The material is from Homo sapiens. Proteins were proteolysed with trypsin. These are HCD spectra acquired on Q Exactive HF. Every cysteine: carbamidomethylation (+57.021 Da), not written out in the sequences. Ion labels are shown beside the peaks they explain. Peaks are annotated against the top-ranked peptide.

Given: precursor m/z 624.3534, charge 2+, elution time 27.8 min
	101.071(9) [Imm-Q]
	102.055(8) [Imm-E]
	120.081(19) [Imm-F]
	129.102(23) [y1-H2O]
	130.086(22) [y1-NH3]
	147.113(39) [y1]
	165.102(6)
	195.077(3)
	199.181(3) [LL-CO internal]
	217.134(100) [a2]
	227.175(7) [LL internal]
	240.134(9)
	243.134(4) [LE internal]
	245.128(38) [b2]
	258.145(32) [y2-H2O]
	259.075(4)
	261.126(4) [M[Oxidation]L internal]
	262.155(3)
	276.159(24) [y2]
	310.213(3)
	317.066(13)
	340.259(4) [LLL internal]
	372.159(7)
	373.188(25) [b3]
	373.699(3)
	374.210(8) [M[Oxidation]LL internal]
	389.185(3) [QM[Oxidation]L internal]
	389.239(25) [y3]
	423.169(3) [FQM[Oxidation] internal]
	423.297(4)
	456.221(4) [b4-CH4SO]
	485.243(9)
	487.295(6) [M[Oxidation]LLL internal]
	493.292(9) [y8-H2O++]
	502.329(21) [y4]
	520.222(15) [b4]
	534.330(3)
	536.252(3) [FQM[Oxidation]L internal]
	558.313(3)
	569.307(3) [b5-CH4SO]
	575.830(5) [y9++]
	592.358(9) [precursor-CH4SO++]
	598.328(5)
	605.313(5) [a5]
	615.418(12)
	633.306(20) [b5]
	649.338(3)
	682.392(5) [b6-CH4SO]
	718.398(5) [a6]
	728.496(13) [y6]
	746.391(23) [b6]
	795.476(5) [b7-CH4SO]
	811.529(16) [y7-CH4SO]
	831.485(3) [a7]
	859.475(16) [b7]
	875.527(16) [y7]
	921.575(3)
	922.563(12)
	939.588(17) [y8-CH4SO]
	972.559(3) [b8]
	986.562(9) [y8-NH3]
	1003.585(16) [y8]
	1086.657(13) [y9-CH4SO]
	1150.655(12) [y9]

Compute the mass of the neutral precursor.
Result 1246.692 Da; calc: (m/z − 1.00728) × 2.

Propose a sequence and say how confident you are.
PFQM[Oxidation]LLLLEK
Reliability: 0.90